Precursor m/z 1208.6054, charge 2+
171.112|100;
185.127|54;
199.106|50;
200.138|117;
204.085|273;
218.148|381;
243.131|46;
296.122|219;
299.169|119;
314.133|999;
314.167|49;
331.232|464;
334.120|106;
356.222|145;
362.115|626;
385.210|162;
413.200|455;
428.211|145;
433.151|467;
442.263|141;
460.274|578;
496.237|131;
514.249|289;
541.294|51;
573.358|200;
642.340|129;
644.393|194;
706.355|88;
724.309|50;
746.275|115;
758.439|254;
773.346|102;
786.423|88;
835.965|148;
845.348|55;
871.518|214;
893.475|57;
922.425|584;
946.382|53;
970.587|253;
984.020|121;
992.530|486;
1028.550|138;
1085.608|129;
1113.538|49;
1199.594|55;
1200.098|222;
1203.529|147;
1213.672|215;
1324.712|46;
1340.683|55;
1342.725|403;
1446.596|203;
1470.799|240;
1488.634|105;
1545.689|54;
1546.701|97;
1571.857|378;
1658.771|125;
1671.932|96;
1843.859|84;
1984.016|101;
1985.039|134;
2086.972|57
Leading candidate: C[+39.9949]AFAPTDVTKEQDVLNAIELAK
Confidence: 70%
Neutral mass: 2415.196 Da
Interpreted peaks:
* 171.112 = int PT-CO
* 185.127 = int AI
* 199.106 = int PT
* 200.138 = y2-H2O
* 218.148 = y2
* 243.131 = int IE
* 296.122 = int PTD-H2O
* 299.169 = int LNA
* 314.133 = int PTD
* 314.167 = int AIE
* 331.232 = y3
* 334.120 = a3
* 362.115 = b3
* 413.200 = int PTDV
* 428.211 = int NAIE
* 433.151 = b4
* 442.263 = y4-H2O
* 460.274 = y4
* 514.249 = int PTDVT
* 573.358 = y5
* 642.340 = int PTDVTK
* 644.393 = y6
* 746.275 = b7
* 758.439 = y7
* 773.346 = b14++
* 786.423 = y14++
* 835.965 = y15++
* 845.348 = b8
* 871.518 = y8
* 893.475 = y16++
* 922.425 = b17++
* 946.382 = b9
* 970.587 = y9
* 984.020 = y18-NH3++
* 992.530 = y18++
* 1085.608 = y10
* 1199.594 = parent-H2O++
* 1200.098 = parent-NH3++
* 1203.529 = b11
* 1213.672 = y11
* 1324.712 = y12-H2O
* 1342.725 = y12
* 1446.596 = b13
* 1470.799 = y13
* 1545.689 = b14
* 1546.701 = b14 isotope
* 1571.857 = y14
* 1658.771 = b15
* 1843.859 = b17

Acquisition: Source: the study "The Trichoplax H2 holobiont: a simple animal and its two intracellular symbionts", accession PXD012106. The sample originates from Trichoplax sp. H2. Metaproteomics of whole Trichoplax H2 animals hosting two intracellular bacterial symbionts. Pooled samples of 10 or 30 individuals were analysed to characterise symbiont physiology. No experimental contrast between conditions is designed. The proteins were cleaved with trypsin. For these measurements the instrument was Q Exactive and fragmentation was done by HCD.